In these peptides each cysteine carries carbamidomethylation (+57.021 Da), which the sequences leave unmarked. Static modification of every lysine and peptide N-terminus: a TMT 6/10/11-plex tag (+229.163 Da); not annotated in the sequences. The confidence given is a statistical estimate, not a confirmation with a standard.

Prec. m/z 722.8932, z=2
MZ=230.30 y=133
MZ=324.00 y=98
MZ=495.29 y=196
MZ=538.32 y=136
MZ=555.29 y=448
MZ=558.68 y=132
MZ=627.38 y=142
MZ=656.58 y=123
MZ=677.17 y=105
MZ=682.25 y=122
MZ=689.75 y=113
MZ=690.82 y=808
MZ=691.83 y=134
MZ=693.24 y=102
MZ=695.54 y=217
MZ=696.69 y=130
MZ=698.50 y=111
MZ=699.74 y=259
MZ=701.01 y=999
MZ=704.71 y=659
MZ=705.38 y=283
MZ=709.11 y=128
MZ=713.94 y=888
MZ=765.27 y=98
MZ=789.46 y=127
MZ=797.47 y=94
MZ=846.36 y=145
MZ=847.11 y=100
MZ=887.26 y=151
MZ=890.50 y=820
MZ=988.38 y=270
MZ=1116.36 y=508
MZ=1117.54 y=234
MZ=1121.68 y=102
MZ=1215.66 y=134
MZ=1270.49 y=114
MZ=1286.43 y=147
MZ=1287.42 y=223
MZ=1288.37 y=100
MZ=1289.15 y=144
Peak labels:
| m/z | ion |
|---|---|
| 555.29 | y5 |
| 887.26 | y8 +CAT |
| 988.38 | y9 +T |
| 1116.36 | y11 +GA |
| 558.68 | y11^2+ |
| 789.46 | b6 |
| 890.50 | b7 +T |
| 1270.49 | b11 |
| 538.32 | y5-17 |
| 713.94 | p-18^2+ |
| 1117.54 | y11 M+1 |
Best hit: VGATCATPPSVR [firm, 99%]
Mods: only the fixed ones; Chemical formula: C58[13C]4H106N17[15N]O19S; Mass error: +0.8 ppm; Intensity explained: 38%; Bond coverage: 6 of 11; Source protein: Chondroadherin-like protein (Chadl, E9Q7T7); Residues: 696-707; Measured neutral mass: 1443.772 Da; Order taken from the database: G2-A3, C5-A6, P8-V11

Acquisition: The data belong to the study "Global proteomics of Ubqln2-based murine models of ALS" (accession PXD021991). Species in the dataset: Homo sapiens and Mus musculus. Recorded for this sample: material: hippocampus; tmt channels: Ubqln2 knockout and wild type littermates mixed; method: TMT10-plex SPS-MS3, Orbitrap Fusion; fraction: 3. Digestion protease: trypsin. Fragmentation technique: CID. Low-resolution MS/MS; allow 0.5 m/z on fragment masses.